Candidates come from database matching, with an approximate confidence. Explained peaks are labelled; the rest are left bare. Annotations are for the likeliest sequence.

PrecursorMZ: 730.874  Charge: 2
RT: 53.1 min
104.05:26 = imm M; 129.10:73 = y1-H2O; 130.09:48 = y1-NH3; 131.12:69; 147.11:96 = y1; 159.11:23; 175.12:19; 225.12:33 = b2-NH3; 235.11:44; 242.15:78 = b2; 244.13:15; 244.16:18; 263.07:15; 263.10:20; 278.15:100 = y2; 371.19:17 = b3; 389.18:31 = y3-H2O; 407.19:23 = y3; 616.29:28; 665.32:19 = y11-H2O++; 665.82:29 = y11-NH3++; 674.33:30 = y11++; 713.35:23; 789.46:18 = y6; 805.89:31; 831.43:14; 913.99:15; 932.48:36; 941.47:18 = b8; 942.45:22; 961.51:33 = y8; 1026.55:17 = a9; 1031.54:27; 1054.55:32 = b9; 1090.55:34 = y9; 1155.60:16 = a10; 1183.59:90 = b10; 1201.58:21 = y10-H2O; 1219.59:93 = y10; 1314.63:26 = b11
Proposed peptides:
1. LQEEGDRLIEMK, probability 99%
PTMs: none
Molecular formula: C61H105N17O22S
Calculated monoisotopic mass: 1459.7341 Da
Share of listed intensity explained: 71%
Protein: Envoplakin a (evpla, A0A671YGU6)
Location: 273-284
Precursor neutral mass: 1459.733 Da

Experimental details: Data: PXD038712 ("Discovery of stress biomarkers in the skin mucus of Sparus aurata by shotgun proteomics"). Origin (species): Sparus aurata. Skin mucus diluted, solubilised with DTT/EDTA buffer, cleaned up with a 2D clean-up kit, SP3 preparation, trypsin/LysC digestion; nanoLC C18 (50 cm) on Q Exactive, positive DDA top-10 HCD. Recorded for this sample: material: skin mucus; treatment: hypoxia. Digestion was done with trypsin. For these measurements the instrument was Q Exactive.